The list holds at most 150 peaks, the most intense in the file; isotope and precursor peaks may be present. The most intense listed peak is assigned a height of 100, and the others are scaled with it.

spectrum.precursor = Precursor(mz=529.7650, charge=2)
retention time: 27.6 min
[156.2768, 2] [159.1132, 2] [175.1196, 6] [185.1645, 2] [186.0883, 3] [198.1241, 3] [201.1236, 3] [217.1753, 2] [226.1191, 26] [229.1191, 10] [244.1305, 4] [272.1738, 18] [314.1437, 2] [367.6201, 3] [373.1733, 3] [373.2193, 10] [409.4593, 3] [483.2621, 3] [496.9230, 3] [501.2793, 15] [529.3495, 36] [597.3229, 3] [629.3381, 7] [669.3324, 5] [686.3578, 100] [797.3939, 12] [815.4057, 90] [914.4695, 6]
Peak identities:
686.3578 y6
815.4057 y7
226.1191 b3-18
272.1738 y2
501.2793 y4
797.3939 y7-18
373.2193 y3
229.1191 int VE
629.3381 y5
175.1196 y1
914.4695 y8
669.3324 y6-17
244.1305 b3
201.1236 int VE-28
186.0883 int GQ
483.2621 y4-18
373.1733 b4
Candidate: GSVEGQQTPR (0.99)
Modified residues: none
Monoisotopic mass: 1057.5152 Da
Bond coverage: 8 of 9
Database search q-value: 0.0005
Cleavage: one end was not made by the enzyme

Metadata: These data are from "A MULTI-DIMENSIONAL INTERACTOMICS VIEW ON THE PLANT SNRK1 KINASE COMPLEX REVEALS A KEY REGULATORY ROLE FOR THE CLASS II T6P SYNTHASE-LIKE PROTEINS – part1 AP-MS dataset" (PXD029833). The origin of the sample is Arabidopsis thaliana. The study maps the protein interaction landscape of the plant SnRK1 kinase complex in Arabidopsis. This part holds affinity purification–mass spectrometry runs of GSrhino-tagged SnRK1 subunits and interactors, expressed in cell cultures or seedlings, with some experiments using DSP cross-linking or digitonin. The proteins had been digested by trypsin.